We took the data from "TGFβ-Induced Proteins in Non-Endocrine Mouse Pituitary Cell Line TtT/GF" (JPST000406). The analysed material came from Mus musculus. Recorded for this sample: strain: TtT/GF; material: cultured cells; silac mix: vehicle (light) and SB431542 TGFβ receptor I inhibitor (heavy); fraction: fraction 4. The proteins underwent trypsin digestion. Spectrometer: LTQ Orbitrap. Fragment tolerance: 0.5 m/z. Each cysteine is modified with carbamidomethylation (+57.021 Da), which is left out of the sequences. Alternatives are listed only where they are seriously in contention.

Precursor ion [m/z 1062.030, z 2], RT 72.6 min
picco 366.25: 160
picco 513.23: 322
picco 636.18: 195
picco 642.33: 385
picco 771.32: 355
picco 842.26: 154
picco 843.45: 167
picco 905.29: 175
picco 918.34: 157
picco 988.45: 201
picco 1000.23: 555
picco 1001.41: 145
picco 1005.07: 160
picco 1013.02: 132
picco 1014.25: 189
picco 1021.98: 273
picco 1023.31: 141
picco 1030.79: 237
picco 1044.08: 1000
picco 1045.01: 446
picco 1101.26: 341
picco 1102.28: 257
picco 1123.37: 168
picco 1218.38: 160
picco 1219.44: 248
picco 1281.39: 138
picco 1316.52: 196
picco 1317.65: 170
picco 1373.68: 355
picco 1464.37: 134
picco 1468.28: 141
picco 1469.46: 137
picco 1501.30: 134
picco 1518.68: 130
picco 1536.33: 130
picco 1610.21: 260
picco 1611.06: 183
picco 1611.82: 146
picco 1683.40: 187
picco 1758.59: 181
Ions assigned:
366.25  y3 +ANR[+6.0201]
513.23  y4 +F
642.33  y5 +E
771.32  y6 +E
842.26  y7 +A
1000.23  y9 +GT
1101.26  y10 +T
1316.52  y12 +SQ
1373.68  y13 +G
1005.07  y18²⁺
1123.37  b10
1281.39  b12 +GT
1518.68  y14-H2O
1001.41  y9 isotope
1102.28  y10 isotope
1317.65  y12 isotope
Top candidate: NIIVFYGSQTGTAEEFANR[+6.0201]
Reliability: very strong, 99%
Theoretical neutral mass: 2122.0427 Da
Bonds covered: 10 of 18
Protein's organism: Mus musculus
Order not fixed by the main ion series: I2-Y6, S8-Q9, G11-T12, A17-R19